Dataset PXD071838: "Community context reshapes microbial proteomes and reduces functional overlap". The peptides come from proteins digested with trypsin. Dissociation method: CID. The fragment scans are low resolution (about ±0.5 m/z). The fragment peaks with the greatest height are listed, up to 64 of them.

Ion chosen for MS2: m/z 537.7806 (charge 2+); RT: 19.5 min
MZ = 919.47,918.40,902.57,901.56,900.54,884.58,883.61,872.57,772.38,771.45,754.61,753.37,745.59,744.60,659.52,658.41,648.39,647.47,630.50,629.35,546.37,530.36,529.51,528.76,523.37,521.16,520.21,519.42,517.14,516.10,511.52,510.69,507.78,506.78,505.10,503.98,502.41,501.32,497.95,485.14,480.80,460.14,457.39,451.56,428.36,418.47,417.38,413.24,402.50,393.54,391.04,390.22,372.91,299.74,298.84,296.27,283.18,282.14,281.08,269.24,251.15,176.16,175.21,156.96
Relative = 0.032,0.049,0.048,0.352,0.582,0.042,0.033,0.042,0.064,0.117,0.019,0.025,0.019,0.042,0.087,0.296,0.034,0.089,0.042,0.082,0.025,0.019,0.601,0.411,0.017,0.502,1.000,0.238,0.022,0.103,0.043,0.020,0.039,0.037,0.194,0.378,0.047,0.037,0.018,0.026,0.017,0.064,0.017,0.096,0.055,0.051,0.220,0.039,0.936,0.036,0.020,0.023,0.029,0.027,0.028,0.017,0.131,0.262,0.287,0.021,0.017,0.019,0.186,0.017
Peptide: GVDRTEIER
Assignment confidence: 99%
Other possibilities: -
Mods: none | Elemental formula: C43H75N15O17 | Calculated monoisotopic mass: 1073.5465 Da | Intensity explained: 43% | Cleavages seen: 6 of 8 | Neutral mass: 1073.547 Da | Order not shown by the fragments: G1-D3
Explained peaks:
175.21  y_1
402.50  y_6++
417.38  y_3
418.47  y_3 iso1
428.36  b_4
528.76  p-H2O++
546.37  y_4
629.35  y_5-H2O
647.47  y_5
648.39  y_5 iso1
658.41  b_6
659.52  b_6 iso1
771.45  b_7
772.38  b_7 iso1
872.57  a_8
883.61  b_8-NH3
900.54  b_8
901.56  b_8 iso1